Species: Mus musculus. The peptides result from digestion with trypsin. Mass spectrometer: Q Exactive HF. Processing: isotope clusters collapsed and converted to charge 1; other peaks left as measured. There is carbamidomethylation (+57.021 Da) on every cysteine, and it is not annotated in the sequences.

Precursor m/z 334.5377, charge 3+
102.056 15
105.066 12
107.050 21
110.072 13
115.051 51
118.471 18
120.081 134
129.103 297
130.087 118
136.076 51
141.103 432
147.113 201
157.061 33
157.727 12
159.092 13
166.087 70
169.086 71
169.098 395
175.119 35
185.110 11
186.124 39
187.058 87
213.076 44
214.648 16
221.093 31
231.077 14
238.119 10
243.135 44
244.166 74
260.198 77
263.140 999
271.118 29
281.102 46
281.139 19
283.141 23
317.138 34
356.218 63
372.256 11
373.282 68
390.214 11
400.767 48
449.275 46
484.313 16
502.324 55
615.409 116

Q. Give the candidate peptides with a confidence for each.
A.
* SNGKIELIK (confidence 99%)

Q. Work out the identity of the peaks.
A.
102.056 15 Imm-E
105.066 12 unassigned
107.050 21 unassigned
110.072 13 unassigned
115.051 51 unassigned
118.471 18 unassigned
120.081 134 unassigned
129.103 297 y1-H2O
130.087 118 y1-NH3
136.076 51 unassigned
141.103 432 unassigned
147.113 201 y1
157.061 33 unassigned
157.727 12 unassigned
159.092 13 unassigned
166.087 70 unassigned
169.086 71 unassigned
169.098 395 unassigned
175.119 35 unassigned
185.110 11 unassigned
186.124 39 unassigned
187.058 87 unassigned
213.076 44 unassigned
214.648 16 unassigned
221.093 31 unassigned
231.077 14 unassigned
238.119 10 unassigned
243.135 44 unassigned
244.166 74 unassigned
260.198 77 y2
263.140 999 unassigned
271.118 29 unassigned
281.102 46 unassigned
281.139 19 unassigned
283.141 23 unassigned
317.138 34 unassigned
356.218 63 unassigned
372.256 11 y6^2
373.282 68 y3
390.214 11 unassigned
400.767 48 y7^2
449.275 46 y8-NH3^2
484.313 16 y4-H2O
502.324 55 y4
615.409 116 y5

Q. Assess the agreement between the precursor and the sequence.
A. The theoretical m/z is 334.5378, which gives an error of -0.4 ppm.

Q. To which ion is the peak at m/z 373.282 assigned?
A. The peak at m/z 373.282 is y3: the last 3 residues (LIK), charge 1+.

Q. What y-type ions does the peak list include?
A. y1, y2, y3, y4, y5, y6 and y7.